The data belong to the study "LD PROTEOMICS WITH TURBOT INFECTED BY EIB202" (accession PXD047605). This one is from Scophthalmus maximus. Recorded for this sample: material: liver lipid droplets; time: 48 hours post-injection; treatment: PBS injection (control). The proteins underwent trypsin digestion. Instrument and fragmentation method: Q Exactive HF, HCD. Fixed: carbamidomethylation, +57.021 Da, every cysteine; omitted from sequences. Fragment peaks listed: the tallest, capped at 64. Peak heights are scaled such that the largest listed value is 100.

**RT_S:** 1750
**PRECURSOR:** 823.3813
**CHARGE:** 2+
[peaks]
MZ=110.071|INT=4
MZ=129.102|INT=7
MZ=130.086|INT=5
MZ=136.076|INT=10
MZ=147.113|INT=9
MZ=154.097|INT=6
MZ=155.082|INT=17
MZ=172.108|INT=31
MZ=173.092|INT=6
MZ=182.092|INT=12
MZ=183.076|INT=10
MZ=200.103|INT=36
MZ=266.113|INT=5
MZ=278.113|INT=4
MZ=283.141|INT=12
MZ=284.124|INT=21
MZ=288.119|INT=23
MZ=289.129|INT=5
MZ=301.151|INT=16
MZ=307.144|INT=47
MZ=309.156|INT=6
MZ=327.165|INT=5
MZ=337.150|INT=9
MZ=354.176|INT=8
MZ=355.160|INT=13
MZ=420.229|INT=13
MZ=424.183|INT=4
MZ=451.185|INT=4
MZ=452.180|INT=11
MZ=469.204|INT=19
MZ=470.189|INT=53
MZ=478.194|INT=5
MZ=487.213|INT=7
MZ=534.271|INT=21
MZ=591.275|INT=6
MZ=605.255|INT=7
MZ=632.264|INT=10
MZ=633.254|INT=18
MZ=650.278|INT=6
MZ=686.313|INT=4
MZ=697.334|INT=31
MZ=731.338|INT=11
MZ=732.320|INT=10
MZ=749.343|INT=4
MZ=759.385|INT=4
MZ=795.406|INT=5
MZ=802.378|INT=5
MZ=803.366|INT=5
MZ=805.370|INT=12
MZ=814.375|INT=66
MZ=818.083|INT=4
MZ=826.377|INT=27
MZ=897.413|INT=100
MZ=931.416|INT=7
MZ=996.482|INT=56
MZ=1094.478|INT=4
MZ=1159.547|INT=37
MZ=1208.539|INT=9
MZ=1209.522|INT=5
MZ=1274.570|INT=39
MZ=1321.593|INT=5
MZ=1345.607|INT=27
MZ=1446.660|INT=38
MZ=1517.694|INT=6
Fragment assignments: 147.113 = y1+ +K; 307.144 = y2+ +C; 420.229 = y3+ +I; 534.271 = y4+ +N; 697.334 = y5+ +Y; 826.377 = y6+ +E; 897.413 = y7+ +A; 996.482 = y8+ +V; 1159.547 = y9+ +Y; 1274.570 = y10+ +D; 1345.607 = y11+ +A; 1446.660 = y12+ +T; 1517.694 = y13+ +A; 200.103 = b2+ +QA; 301.151 = b3+ +T; 487.213 = b5+ +AD; 650.278 = b6+ +Y; 749.343 = b7+ +V; 129.102 = y1-H2O+; 130.086 = y1-NH3+; 182.092 = b2-H2O+; 183.076 = b2-NH3+; 283.141 = b3-H2O+; 284.124 = b3-NH3+; 354.176 = b4-H2O+; 355.160 = b4-NH3+; 469.204 = b5-H2O+; 470.189 = b5-NH3+; 632.264 = b6-H2O+; 633.254 = b6-NH3+; 731.338 = b7-H2O+; 732.320 = b7-NH3+; 802.378 = b8-H2O+; 931.416 = b9-H2O+; 1094.478 = b10-H2O+; 172.108 = a2+; 814.375 = prec-H2O++; 155.082 = AT-H2O internal; 173.092 = AT internal; 278.113 = YN internal; 288.119 = TAD internal; 451.185 = TADY internal; 478.194 = AEYN internal; 136.076 = imm(Y)
Likeliest peptide: QATADYVAEYNICK, probability 0.99
Theoretical neutral mass: 1644.7454 Da; Precursor error: +1.6 ppm; Order taken from the database: none